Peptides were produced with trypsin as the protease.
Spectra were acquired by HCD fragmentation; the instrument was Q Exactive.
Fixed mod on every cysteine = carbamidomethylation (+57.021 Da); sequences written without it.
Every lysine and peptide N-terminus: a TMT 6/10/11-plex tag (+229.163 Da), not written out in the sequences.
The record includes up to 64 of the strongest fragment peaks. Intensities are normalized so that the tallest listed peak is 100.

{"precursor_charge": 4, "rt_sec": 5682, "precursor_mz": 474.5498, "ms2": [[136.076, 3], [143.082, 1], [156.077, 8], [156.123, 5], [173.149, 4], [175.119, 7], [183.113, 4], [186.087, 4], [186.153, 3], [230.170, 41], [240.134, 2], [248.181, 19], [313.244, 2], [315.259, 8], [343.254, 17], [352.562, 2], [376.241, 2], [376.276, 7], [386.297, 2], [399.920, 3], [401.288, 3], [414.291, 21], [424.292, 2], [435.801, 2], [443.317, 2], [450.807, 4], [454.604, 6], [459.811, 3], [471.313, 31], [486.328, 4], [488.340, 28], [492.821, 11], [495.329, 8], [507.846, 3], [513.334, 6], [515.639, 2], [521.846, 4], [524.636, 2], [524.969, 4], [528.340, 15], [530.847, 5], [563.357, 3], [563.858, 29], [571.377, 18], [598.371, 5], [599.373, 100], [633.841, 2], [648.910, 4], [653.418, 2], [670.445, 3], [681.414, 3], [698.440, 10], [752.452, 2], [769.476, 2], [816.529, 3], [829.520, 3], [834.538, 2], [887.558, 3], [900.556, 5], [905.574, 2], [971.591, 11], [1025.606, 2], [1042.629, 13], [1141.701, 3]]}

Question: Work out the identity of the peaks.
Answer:
156.08	y1
513.33	y2
435.80	y3^2
492.82	y4^2
528.34	y5^2
352.56	y5^3
563.86	y6^2
376.24	y6^3
399.92	y7^3
648.91	y8^2
343.25	b1
414.29	b2
471.31	b3
599.37	b4
698.44	b5
769.48	b6
681.41	b5-17
752.45	b6-17
315.26	a1
386.30	a2
443.32	a3
571.38	a4
670.45	a5
143.08	internal-AA
186.09	internal-GQ
230.17	whole tag

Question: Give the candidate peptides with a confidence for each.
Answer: {"IAGQVAAANKKH": 0.99}

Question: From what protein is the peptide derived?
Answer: Small ribosomal subunit protein eS19 (RPS19, P39019), residues 134 to 145.

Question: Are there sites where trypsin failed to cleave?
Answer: 2 missed: after K10 and K11.